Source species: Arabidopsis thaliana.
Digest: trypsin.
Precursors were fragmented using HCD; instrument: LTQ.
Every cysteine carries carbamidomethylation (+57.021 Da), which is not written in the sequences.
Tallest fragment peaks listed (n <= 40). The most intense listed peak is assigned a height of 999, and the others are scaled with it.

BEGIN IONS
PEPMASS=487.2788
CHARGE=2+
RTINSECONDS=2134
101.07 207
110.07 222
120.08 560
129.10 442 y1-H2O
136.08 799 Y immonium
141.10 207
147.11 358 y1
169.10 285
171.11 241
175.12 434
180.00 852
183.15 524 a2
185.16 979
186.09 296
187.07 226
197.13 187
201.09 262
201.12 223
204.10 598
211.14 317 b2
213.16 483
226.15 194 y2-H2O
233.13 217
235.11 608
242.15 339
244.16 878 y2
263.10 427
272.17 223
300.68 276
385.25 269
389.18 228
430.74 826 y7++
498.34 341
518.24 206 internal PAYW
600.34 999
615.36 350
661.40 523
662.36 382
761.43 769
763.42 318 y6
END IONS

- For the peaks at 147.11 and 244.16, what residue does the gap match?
  They sit 97.05 apart, and that matches proline (P) (residue mass 97.05).

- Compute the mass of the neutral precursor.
  Neutral mass: 972.543 Da; formula: (m/z − 1.00728) × 2.

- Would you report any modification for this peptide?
  Negative.

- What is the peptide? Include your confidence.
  {"LPAYWVPK": 0.95}

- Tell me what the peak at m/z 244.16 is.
  Peak at m/z 244.16, assigned y2: the last 2 residues (PK), charge 1+.

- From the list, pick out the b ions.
  b2.

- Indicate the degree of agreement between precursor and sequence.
  Theoretical m/z = 487.2789, thus error = -0.2 ppm.